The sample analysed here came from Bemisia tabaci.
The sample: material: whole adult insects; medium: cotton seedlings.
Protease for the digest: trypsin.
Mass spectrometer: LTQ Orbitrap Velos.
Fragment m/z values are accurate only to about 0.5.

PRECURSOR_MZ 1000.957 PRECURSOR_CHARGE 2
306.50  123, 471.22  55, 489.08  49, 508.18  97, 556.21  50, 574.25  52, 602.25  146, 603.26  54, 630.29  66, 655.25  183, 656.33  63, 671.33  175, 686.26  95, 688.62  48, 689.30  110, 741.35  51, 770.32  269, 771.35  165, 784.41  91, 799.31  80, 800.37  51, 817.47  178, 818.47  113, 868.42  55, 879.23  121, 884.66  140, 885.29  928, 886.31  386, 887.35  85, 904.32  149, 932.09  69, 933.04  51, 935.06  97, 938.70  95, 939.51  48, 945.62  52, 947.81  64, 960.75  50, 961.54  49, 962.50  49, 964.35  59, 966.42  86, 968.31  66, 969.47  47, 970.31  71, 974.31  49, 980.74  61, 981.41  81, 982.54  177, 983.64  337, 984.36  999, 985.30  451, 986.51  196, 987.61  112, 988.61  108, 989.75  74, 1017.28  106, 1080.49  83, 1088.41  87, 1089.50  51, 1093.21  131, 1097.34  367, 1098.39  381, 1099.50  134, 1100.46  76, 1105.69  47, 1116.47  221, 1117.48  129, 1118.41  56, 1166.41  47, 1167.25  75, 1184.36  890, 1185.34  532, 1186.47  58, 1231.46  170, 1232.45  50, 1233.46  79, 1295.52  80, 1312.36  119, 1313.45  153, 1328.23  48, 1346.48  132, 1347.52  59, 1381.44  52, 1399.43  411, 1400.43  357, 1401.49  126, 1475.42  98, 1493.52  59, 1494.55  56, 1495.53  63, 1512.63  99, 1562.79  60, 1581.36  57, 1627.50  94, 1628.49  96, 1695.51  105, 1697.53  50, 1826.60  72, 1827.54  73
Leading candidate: MLEDLSQSIVDDFSDMR
Confidence: 0.90
Lower-ranked matches: none in contention
Chemical formula: C83H133N21O32S2
Monoisotopic mass: 1999.8867 Da
Bonds covered: 11 of 16
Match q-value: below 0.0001
Protein: GOLD domain-containing protein (BEMITA_LOCUS13331, A0A9P0AL19)
Taxon: Bemisia tabaci
Explained peaks: 984.36 = y8, 885.29 = y7, 1184.36 = y10, 1185.34 = y10 isotope, 985.30 = y8 isotope, 1399.43 = y12, 886.31 = y7 isotope, 1098.39 = b10-H2O, 1097.34 = y9, 1400.43 = y12 isotope, 770.32 = y6, 1116.47 = b10, 655.25 = y5, 817.47 = b7, 671.33 = b6-H2O, 1231.46 = b11, 771.35 = y6 isotope, 904.32 = b8, 602.25 = b5, 1346.48 = b12, 1117.48 = b10 isotope, 818.47 = b7 isotope, 689.30 = b6, 1017.28 = b9, 1512.63 = y13, 508.18 = y4, 966.42 = y8-H2O, 1080.49 = y9-NH3, 799.31 = b7-H2O, 1295.52 = y11-NH3, 1827.54 = b16 isotope, 1826.60 = b16, 1495.53 = y13-NH3, 656.33 = y5 isotope, 1562.79 = b14-H2O, 1347.52 = b12 isotope, 1493.52 = b13, 471.22 = b4-H2O, 603.26 = b5 isotope, 574.25 = a5, 1381.44 = y12-H2O, 1232.45 = b11 isotope, 489.08 = b4, 1166.41 = y10-H2O